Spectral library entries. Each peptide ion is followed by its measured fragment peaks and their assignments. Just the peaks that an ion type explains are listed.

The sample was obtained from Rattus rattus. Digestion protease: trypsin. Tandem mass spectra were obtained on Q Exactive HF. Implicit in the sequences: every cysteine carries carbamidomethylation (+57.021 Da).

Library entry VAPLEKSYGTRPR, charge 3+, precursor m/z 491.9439
102.06	5	immonium E
112.09	7	immonium R-17
141.10	10	internal AP-28
143.12	42	a2
169.10	6	internal AP
171.11	16	b2
175.12	17	y1
183.15	81	internal PL-28
211.14	25	internal PL
272.17	17	y2
340.18	7	internal PLE
402.89	14	y10^3
418.72	19	y7^2
435.24	46	y11^3
458.92	7	y12^3
482.77	65	y8^2
538.29	22	y9-18^2
538.78	19	y9-17^2
547.29	99	y9^2
586.34	7	y5
595.32	6	y10-17^2
603.83	100	y10^2
652.36	64	y11^2
819.40	22	y7-17
836.44	16	y7
Confidence in the match: 99%

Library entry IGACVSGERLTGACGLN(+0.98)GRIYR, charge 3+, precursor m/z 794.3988
171.11	40	b2
175.12	42	y1
232.08	14	internal AC
242.15	14	b3
289.10	18	internal GAC
331.14	6	internal ACV
332.70	100	y5^2
338.18	8	y2
374.19	8	a4
388.17	9	internal GACV
402.18	14	b4
446.75	7	y7^2
451.27	15	y3
555.28	9	y9^2
647.36	14	y5-17
664.39	15	y5
669.83	7	y12^2
737.70	17	y20^3
756.71	20	y21^3
762.39	10	y6-17
788.40	11	p-18^3
931.97	8	y17-18^2
932.47	41	y17-17^2
940.98	8	y17^2
982.00	23	y18-17^2
1097.53	10	y20-17^2
1125.54	12	y21-18^2
1126.03	40	y21-17^2
1717.79	20	b17
Confidence in the match: 99%